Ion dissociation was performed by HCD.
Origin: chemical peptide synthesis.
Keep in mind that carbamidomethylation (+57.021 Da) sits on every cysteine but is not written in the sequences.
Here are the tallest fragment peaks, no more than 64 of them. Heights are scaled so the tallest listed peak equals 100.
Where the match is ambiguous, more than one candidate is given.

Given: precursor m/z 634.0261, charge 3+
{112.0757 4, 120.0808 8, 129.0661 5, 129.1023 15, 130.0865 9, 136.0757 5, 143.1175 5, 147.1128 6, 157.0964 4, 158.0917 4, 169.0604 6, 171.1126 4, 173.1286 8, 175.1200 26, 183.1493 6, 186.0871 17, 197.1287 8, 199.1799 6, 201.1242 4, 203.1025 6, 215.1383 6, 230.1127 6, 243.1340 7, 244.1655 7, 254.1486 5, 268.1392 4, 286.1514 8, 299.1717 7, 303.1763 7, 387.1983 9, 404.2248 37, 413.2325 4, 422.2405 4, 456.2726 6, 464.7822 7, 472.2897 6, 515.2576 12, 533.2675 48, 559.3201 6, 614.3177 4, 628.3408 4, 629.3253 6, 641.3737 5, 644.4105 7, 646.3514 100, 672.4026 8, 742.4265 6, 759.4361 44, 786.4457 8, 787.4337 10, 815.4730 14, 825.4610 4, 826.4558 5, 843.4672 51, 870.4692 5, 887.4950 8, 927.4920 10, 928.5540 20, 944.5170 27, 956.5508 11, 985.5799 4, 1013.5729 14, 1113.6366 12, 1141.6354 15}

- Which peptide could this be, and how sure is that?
  TTLRSINGLGQILETQR (high, 99%)

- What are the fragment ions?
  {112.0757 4 [n/a], 120.0808 8 [n/a], 129.0661 5 [n/a], 129.1023 15 [n/a], 130.0865 9 [n/a], 136.0757 5 [n/a], 143.1175 5 [internal GL-CO], 147.1128 6 [n/a], 157.0964 4 [n/a], 158.0917 4 [y1-NH3], 169.0604 6 [n/a], 171.1126 4 [internal GL], 173.1286 8 [internal SI-CO], 175.1200 26 [y1], 183.1493 6 [n/a], 186.0871 17 [internal GQ], 197.1287 8 [internal TL-H2O], 199.1799 6 [n/a], 201.1242 4 [internal SI], 203.1025 6 [b2], 215.1383 6 [internal TL], 230.1127 6 [internal TQ], 243.1340 7 [internal LE], 244.1655 7 [n/a], 254.1486 5 [n/a], 268.1392 4 [n/a], 286.1514 8 [y2-NH3], 299.1717 7 [internal LGQ], 303.1763 7 [y2], 387.1983 9 [y3-NH3], 404.2248 37 [y3], 413.2325 4 [b8-H2O++], 422.2405 4 [b8++], 456.2726 6 [n/a], 464.7822 7 [n/a], 472.2897 6 [b4], 515.2576 12 [y4-H2O], 533.2675 48 [y4], 559.3201 6 [b5], 614.3177 4 [n/a], 628.3408 4 [n/a], 629.3253 6 [y5-NH3], 641.3737 5 [n/a], 644.4105 7 [a6], 646.3514 100 [y5], 672.4026 8 [b6], 742.4265 6 [n/a], 759.4361 44 [y6], 786.4457 8 [b7], 787.4337 10 [n/a], 815.4730 14 [a8], 825.4610 4 [b8-H2O], 826.4558 5 [n/a], 843.4672 51 [b8], 870.4692 5 [y7-NH3], 887.4950 8 [y7], 927.4920 10 [y8-NH3], 928.5540 20 [a9], 944.5170 27 [y8], 956.5508 11 [b9], 985.5799 4 [a10], 1013.5729 14 [b10], 1113.6366 12 [a11], 1141.6354 15 [b11]}

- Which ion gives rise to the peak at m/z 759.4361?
  The signal at m/z 759.4361 corresponds to y6, namely the last 6 residues (ILETQR), charge 1+.